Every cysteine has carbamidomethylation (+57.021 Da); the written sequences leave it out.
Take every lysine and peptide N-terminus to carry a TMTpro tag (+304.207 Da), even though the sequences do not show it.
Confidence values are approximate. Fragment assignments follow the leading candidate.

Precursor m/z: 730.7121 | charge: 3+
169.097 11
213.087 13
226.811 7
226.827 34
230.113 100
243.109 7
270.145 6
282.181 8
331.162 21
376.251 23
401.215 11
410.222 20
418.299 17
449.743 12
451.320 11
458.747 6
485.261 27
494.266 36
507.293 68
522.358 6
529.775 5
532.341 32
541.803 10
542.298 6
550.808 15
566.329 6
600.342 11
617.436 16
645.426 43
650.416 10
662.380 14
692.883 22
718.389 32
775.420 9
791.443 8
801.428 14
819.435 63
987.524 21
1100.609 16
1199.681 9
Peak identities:
| m/z | ion |
|---|---|
| 169.097 | int PA |
| 213.087 | y(2)-NH3 |
| 230.113 | y(2) |
| 243.109 | int NAG |
| 270.145 | int TPA |
| 282.181 | int PAL |
| 331.162 | y(3) |
| 376.251 | b(1) |
| 507.293 | b(2) |
| 566.329 | int PALVNA |
| 718.389 | b(4) |
| 791.443 | a(5) |
| 801.428 | b(5)-H2O |
| 819.435 | b(5) |
| 987.524 | b(7) |
| 1100.609 | b(8) |
| 1199.681 | b(9) |
Proposed peptides:
1. AMPNTPALVNAGMTSVTPN, probability 99%
Modifications: only the fixed ones
Formula: C87[13C]7H157N23[15N]2O30S2
Theoretical neutral mass: 2189.1145 Da
Matched intensity: 53%
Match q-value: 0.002
Specificity: one end was not made by the enzyme
Stretches of unproven order: P3-N4, P6-A7, N10-V16, P18-N19

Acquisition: The proteins were cleaved with trypsin. Spectra were acquired on Orbitrap Fusion Lumos.